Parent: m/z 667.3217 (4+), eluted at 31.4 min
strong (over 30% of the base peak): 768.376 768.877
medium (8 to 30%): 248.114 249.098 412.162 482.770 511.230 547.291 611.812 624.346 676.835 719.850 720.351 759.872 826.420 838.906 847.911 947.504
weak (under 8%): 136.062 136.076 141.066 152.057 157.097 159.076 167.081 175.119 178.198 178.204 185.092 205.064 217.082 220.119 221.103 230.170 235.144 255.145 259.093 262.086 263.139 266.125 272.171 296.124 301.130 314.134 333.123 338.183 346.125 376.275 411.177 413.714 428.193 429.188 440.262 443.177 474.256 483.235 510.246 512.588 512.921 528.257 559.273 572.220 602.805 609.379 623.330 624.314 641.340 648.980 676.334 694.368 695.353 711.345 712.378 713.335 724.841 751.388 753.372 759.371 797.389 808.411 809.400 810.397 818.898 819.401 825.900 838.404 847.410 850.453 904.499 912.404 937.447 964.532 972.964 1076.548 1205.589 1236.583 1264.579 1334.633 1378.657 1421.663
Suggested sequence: QHYVLAGGM[+15.9949]GTPSEEEPSRPSPAPR
Confidence: 99%
Molecular formula: C113H176N34O39S | Calculated monoisotopic mass: 2665.2555 Da | Explained intensity: 88% | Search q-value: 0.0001 | Protein match: Huntingtin-interacting protein 1-related protein (Hip1r, Q9JKY5) | Residues: 1007-1031 | Organism: Mus musculus | Measured neutral mass: 2665.258 Da
Identified fragments:
768.877 → y14^2 iso1
768.376 → y14^2
720.351 → y13^2 iso1
719.850 → y13^2
249.098 → b2-NH3
482.770 → y9^2
947.504 → y9-NH3
826.420 → b8
847.911 → y16^2 iso1
624.346 → y6
412.162 → b3-NH3
759.872 → y14-H2O^2 iso1
611.812 → y11^2
511.230 → b4-NH3
547.291 → y10^2
676.835 → y12^2 iso1
248.114 → b2-H2O
838.906 → y16-H2O^2 iso1
429.188 → b3
847.410 → y16^2
255.145 → y2-NH3
266.125 → b2
759.371 → y14-H2O^2
838.404 → y16-H2O^2
676.334 → y12^2
510.246 → b4-H2O
411.177 → b3-H2O
528.257 → b4
641.340 → b5
694.368 → b6-H2O
623.330 → b5-H2O
1421.663 → y13-NH3
808.411 → b8-H2O
157.097 → PS-CO internal
235.144 → YV-CO internal
712.378 → b6
175.119 → y1
1076.548 → y10-NH3
624.314 → b5-NH3
205.064 → GM[+15.9949] internal
185.092 → PS internal
136.076 → immonium Y
695.353 → b6-NH3
296.124 → PSE-H2O internal
810.397 → b8-NH3 iso1
512.921 → y14^3 iso1
819.401 → y15^2 iso1
272.171 → y2
1205.589 → y11-NH3
809.400 → b8-NH3
440.262 → y4
572.220 → PSEEE internal
263.139 → YV internal
818.898 → y15^2
443.177 → PSEE internal
301.130 → HY internal
964.532 → y9
346.125 → SEE internal
512.588 → y14^3
1334.633 → y12-NH3
314.134 → PSE internal
262.086 → GGM[+15.9949] internal
167.081 → PS-H2O internal
333.123 → AGGM[+15.9949] internal
474.256 → y9-NH3^2
602.805 → y11-H2O^2
159.076 → GT internal
259.093 → EE internal
850.453 → y8-NH3
217.082 → SE internal
413.714 → b8^2
751.388 → b7-H2O
141.066 → GT-H2O internal

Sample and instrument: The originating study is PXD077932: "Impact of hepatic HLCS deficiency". The material is from Mus musculus. Recorded for this sample: run type: fraction series; material: liver; genotype: Hlcs floxed; time: 24 h fasted; tmt mix: eGFP-injected control and iCre-injected Hlcs liver knockout; fraction: 18. Protein digestion was performed with trypsin. Measured on Orbitrap Fusion Lumos (HCD).